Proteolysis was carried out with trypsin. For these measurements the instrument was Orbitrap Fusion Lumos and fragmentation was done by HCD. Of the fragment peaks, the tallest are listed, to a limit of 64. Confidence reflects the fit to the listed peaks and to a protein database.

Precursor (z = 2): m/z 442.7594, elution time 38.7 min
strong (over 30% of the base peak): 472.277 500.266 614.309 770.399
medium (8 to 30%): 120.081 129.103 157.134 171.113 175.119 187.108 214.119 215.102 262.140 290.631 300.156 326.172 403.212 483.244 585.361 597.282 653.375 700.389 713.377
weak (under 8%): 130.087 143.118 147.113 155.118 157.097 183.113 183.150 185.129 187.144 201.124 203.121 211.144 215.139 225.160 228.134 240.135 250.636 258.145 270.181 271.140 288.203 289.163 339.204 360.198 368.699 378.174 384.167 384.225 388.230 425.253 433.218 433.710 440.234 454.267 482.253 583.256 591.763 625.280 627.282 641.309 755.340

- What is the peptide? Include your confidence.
  LADIPIDK
Estimated confidence: 99%

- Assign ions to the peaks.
  - 147.113: y1
- 262.140: y2
- 472.277: y4
- 585.361: y5
- 700.389: y6
- 185.129: b2
- 300.156: b3
- 129.103: y1-H2O
- 130.087: y1-NH3
- 454.267: y4-H2O
- 157.134: a2

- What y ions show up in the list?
  y1, y2, y4, y5 and y6.